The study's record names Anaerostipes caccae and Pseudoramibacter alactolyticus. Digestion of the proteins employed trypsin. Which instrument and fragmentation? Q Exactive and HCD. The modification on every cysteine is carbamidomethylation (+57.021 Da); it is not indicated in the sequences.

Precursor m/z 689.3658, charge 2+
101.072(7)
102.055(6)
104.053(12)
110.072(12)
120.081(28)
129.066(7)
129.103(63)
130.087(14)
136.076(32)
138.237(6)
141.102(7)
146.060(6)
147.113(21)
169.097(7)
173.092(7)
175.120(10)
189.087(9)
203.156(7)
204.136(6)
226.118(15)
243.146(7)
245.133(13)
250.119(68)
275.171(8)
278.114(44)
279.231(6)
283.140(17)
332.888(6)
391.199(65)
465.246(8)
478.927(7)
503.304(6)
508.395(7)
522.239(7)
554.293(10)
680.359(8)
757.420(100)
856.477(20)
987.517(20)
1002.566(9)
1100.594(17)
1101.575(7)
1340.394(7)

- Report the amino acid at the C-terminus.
  Lysine [K].

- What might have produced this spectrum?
  NYIMVPGQTVAGK (confidence 0.99)

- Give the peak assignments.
  - y1+ +K, 147.113
- y2+ +G, 204.136
- y3+ +A, 275.171
- y8+, 757.420
- y9+ +V, 856.477
- y10+ +M, 987.517
- y11+ +I, 1100.594
- b2+ +NY, 278.114
- b3+ +I, 391.199
- b4+ +M, 522.239
- y1-H2O+, 129.103
- y1-NH3+, 130.087
- a2+, 250.119
- prec-H2O++, 680.359
- int AG, 129.066
- int IM, 245.133
- int PGQ, 283.140
- int PGQTVA, 554.293
- imm. Q, 101.072
- imm. M, 104.053
- imm. Y, 136.076

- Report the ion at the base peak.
  Ion: y8+. m/z: 757.420. Corresponds to the last 8 residues (PGQTVAGK), charge 1+.

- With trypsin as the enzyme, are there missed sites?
  None.

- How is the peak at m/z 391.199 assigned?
  m/z 391.199 is identified as b3+, representing the first 3 residues (NYI), charge 1+.